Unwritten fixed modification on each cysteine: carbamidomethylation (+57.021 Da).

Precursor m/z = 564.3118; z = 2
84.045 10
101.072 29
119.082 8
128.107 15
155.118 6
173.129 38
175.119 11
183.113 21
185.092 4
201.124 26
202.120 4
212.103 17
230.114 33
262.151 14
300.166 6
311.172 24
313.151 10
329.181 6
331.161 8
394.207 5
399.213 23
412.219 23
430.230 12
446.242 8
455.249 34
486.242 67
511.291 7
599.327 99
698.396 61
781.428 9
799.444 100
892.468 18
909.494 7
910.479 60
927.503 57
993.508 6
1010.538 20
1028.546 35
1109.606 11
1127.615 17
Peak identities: y1 +R (175.119); y2 +S (262.151); y3 +H (399.213); y4 +S (486.242); y5 +L (599.327); y5^2 (300.166); y6 +V (698.396); y7 +T (799.444); y8 +Q (927.503); y9 +T (1028.546); b2 +VT (201.124); b3 +Q (329.181); b4 +T (430.230); y7-18 (781.428); y8-18 (909.494); y8-17 (910.479); y8-18^2 (455.249); y9-18 (1010.538); b2-18 (183.113); b3-18 (311.172); b4-18 (412.219); b5-18 (511.291); a2 (173.129); p (1127.615); internal TQ-28 (202.120); internal TQ-18 (212.103); internal TQ (230.114); internal TQT-18 (313.151); internal TQT (331.161); imm(Q-17) (84.045); imm(Q) (101.072)
Peptide candidates:
  VTQTVLSHSR - near certain, 99%
Mods: none; Chemical formula: C47H82N16O16; Calculated monoisotopic mass: 1126.6095 Da; Precursor error: -0.4 ppm; Intensity explained: 92%; Bond coverage: 9 of 9; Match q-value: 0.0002; Protein's organism: Sordaria macrospora; Order taken from the database: none

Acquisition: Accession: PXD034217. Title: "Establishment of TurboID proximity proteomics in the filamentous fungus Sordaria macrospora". This one is from Sordaria macrospora. Sample conditions: material: mycelium; medium: Sordaria Westergaard's medium with 50 nM biotin and 40 mg/L arginine; time: 4 days growth; treatment: biotin boost 10 µM, 30 min; extract: biotin affinity purification (Strep-Tactin). Protease for the digest: trypsin. Recorded on Q Exactive HF. The software merged each recognised isotope cluster into one peak at charge 1.